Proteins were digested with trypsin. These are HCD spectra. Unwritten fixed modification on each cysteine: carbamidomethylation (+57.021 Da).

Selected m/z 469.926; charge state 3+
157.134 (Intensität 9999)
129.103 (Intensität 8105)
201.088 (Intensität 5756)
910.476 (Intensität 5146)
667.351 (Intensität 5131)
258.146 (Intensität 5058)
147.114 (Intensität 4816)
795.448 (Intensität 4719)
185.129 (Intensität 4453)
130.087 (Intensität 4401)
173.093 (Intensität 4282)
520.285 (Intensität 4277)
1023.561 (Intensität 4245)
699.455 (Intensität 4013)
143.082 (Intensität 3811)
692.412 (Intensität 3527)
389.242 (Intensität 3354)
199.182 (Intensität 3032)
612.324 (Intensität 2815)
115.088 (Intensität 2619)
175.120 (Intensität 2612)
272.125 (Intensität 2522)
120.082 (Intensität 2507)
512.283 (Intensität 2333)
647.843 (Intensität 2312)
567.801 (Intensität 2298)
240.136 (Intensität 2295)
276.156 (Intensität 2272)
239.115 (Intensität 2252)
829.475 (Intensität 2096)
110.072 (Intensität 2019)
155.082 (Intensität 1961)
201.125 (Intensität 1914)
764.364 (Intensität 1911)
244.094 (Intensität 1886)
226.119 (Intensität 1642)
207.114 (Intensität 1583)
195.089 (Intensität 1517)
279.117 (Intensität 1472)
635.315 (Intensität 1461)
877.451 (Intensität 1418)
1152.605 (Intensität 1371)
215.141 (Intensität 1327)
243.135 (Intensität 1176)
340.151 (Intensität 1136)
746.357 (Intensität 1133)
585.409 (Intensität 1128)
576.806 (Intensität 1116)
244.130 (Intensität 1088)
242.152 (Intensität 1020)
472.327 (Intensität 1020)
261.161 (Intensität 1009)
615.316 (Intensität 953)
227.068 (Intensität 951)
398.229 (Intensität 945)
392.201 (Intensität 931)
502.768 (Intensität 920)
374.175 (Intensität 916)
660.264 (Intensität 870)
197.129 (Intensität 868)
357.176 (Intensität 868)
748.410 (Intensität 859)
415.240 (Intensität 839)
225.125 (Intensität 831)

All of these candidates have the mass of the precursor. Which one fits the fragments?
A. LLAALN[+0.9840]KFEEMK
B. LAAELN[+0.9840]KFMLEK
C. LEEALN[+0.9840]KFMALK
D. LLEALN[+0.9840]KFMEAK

B, that is, LAAELN[+0.9840]KFMLEK.

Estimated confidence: 99%
Peak labels: y1 (147.114), y2 (276.156), y3 (389.242), y4 (520.285), y5 (667.351), y6 (795.448), y6²⁺ (398.229), y7 (910.476), y8 (1023.561), y8²⁺ (512.283), y9 (1152.605), y9²⁺ (576.806), y10²⁺ (612.324), y11²⁺ (647.843), b2 (185.129), y1-H2O (129.103), y1-NH3 (130.087), y2-H2O (258.146), y9-H2O²⁺ (567.801), a2 (157.134), AA-CO internal (115.088), AA internal (143.082), AE-CO internal (173.093), AE internal (201.088), EL-CO internal (215.141), EL-H2O internal (225.125), EL internal (243.135), N[+0.9840]K internal (244.130), AAE internal (272.125), FM internal (279.117), MLE internal (374.175), FML internal (392.201), imm F (120.082)